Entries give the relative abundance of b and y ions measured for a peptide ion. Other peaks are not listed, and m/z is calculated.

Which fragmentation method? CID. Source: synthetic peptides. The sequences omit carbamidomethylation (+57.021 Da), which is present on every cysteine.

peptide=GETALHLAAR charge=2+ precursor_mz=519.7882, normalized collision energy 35
175.12 = 191 (y_1)
187.07 = 59 (b_2)
246.16 = 59 (y_2)
284.17 = 191 (y_5^2)
288.12 = 103 (b_3)
305.15 = 15 (b_6^2)
317.19 = 235 (y_3)
340.71 = 294 (y_6^2)
359.16 = 118 (b_4)
361.70 = 29 (b_7^2)
376.23 = 162 (y_7^2)
397.21 = 59 (b_8^2)
426.76 = 632 (y_8^2)
430.28 = 411 (y_4)
432.73 = 103 (b_9^2)
472.24 = 279 (b_5)
491.28 = 441 (y_9^2)
567.34 = 999 (y_5)
609.30 = 455 (b_6)
680.42 = 543 (y_6)
722.38 = 220 (b_7)
751.46 = 191 (y_7)
793.42 = 88 (b_8)
852.51 = 162 (y_8)
864.46 = 88 (b_9)

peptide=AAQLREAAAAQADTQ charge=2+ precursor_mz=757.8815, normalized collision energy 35
248.12 = 30 (y_2)
363.15 = 30 (y_3)
434.19 = 90 (y_4)
477.26 = 20 (b_10^2)
540.33 = 60 (b_5)
541.29 = 60 (b_11^2)
562.25 = 450 (y_5)
576.81 = 120 (b_12^2)
633.28 = 410 (y_6)
634.32 = 180 (b_13^2)
669.37 = 90 (b_6)
684.85 = 719 (b_14^2)
686.84 = 120 (y_13^2)
704.32 = 280 (y_7)
740.40 = 859 (b_7)
775.36 = 100 (y_8)
811.44 = 500 (b_8)
846.40 = 30 (y_9)
882.48 = 779 (b_9)
953.52 = 999 (b_10)
975.44 = 30 (y_10)
1081.57 = 519 (b_11)
1131.54 = 20 (y_11)
1152.61 = 200 (b_12)
1244.62 = 20 (y_12)
1267.64 = 140 (b_13)
1368.69 = 30 (b_14)

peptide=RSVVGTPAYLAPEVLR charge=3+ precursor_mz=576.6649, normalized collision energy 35
244.14 = 10 (b_2)
288.20 = 30 (y_2)
307.19 = 200 (y_5^2)
343.21 = 60 (b_3)
384.72 = 30 (b_8^2)
387.27 = 30 (y_3)
399.25 = 20 (y_7^2)
442.28 = 20 (b_4)
466.25 = 170 (b_9^2)
480.78 = 80 (y_8^2)
499.30 = 30 (b_5)
516.31 = 50 (y_4)
522.80 = 549 (b_10^2)
558.31 = 839 (b_11^2)
564.82 = 120 (y_10^2)
600.35 = 30 (b_6)
606.84 = 30 (b_12^2)
613.37 = 999 (y_5)
615.35 = 70 (y_11^2)
643.86 = 10 (y_12^2)
684.40 = 340 (y_6)
720.90 = 30 (b_14^2)
742.93 = 20 (y_14^2)
768.44 = 50 (b_8)
777.44 = 20 (b_15^2)
786.44 = 20 (y_15^2)
797.49 = 90 (y_7)
931.50 = 60 (b_9)
960.55 = 20 (y_8)
1044.58 = 20 (b_10)
1115.62 = 30 (b_11)

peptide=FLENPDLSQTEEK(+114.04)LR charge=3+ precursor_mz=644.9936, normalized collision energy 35
261.16 = 200 (b_2)
288.20 = 50 (y_2)
330.20 = 10 (y_4^2)
390.20 = 80 (b_3)
394.72 = 20 (y_5^2)
445.24 = 40 (y_6^2)
504.25 = 150 (b_4)
509.27 = 40 (y_7^2)
530.34 = 90 (y_3)
552.79 = 120 (y_8^2)
601.30 = 70 (b_5)
609.33 = 70 (y_9^2)
659.38 = 120 (y_4)
666.84 = 30 (y_10^2)
715.37 = 999 (y_11^2)
716.33 = 180 (b_6)
772.39 = 290 (y_12^2)
788.43 = 100 (y_5)
823.39 = 20 (b_13^2)
829.41 = 150 (b_7)
836.91 = 999 (y_13^2)
879.93 = 10 (b_14^2)
889.47 = 100 (y_6)
893.45 = 100 (y_14^2)
916.44 = 50 (b_8)
1017.53 = 30 (y_7)
1044.50 = 20 (b_9)
1104.56 = 40 (y_8)

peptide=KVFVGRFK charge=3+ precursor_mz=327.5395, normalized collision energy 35
147.11 = 20 (y_1)
303.69 = 30 (y_5^2)
344.22 = 10 (b_6^2)
375.24 = 30 (b_3)
377.22 = 300 (y_6^2)
426.76 = 999 (y_7^2)
474.31 = 20 (b_4)
507.30 = 70 (y_4)
606.37 = 60 (y_5)

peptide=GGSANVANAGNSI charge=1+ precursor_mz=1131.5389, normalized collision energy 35
387.16 = 78 (b_5)
461.24 = 94 (y_5)
486.23 = 156 (b_6)
557.27 = 359 (b_7)
575.28 = 359 (y_6)
646.32 = 562 (y_7)
671.31 = 187 (b_8)
742.35 = 999 (b_9)
745.38 = 94 (y_8)
799.37 = 78 (b_10)
859.43 = 47 (y_9)
913.41 = 827 (b_11)
930.46 = 94 (y_10)
1000.44 = 718 (b_12)